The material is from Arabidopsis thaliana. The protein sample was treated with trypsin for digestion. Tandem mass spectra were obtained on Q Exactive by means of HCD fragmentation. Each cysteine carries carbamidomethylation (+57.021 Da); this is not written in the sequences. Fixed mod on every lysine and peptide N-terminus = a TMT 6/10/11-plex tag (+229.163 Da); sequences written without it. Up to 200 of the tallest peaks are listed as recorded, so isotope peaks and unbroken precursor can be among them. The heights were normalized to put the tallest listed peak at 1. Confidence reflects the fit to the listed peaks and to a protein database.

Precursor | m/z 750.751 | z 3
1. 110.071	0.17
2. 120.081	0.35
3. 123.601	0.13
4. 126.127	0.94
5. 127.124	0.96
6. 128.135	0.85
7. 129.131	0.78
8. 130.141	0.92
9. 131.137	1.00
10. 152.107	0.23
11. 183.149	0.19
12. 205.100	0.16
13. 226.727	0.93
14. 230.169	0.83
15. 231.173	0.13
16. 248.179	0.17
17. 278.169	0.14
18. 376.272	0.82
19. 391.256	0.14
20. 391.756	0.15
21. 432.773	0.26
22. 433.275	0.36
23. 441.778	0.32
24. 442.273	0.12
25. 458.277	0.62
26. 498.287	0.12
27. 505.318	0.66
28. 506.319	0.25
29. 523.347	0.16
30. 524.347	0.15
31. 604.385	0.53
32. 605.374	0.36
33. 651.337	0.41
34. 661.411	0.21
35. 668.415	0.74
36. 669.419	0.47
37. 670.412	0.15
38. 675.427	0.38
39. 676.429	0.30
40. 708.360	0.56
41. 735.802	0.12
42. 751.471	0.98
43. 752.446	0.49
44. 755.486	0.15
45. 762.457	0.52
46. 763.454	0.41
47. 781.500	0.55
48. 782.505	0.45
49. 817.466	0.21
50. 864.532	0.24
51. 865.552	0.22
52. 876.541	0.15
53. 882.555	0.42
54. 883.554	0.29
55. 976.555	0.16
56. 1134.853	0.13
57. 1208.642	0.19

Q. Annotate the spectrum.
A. 131.137: tag reporter | 127.124: tag reporter | 126.127: tag reporter | 130.141: tag reporter | 128.135: tag reporter | 230.169: whole tag | 376.272: y1 | 129.131: tag reporter | 668.415: b4 | 505.318: y2 | 458.277: b2 | 781.500: b5 | 604.385: y3 | 762.457: y5 | 669.419: b4 isotope | 782.505: b5 isotope | 882.555: b6 | 763.454: y5 isotope | 675.427: y4 | 676.429: y4 isotope | 883.554: b6 isotope | 506.319: y2 isotope | 864.532: b6-H2O | 976.555: y7 | 670.412: b4 2nd isotope | 231.173: whole tag isotope

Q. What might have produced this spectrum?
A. DIPILTMTCTLSAVEK
Chance of being right: 99%